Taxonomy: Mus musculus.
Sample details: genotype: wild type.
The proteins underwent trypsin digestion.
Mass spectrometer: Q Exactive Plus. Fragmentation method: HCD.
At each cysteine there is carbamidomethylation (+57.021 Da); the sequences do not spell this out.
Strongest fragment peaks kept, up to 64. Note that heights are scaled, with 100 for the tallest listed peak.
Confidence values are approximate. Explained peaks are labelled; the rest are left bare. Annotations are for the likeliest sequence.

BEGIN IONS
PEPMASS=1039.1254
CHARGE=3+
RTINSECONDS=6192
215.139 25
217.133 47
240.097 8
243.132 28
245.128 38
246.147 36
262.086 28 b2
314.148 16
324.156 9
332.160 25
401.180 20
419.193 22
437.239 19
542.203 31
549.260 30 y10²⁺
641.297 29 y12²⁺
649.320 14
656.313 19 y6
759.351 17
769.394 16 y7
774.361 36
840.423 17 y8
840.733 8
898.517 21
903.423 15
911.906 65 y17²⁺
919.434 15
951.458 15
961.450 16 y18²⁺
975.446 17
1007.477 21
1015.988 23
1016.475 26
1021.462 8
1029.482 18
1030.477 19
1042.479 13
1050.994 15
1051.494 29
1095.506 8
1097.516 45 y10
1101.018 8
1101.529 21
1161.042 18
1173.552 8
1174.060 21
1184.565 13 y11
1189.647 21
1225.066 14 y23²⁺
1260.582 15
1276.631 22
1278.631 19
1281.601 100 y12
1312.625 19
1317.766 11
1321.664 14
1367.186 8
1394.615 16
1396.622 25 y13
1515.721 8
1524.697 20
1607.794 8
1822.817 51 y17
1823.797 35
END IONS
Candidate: TCYNQEGIIDVPAEEDPSPCALETGHGR
Estimated probability: 0.90
Other possibilities: n/a
Formula: C129H199N37O49S2; Theoretical neutral mass: 3114.3659 Da; Backbone bonds with an ion: 11 of 27; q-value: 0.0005; Neutral mass: 3114.354 Da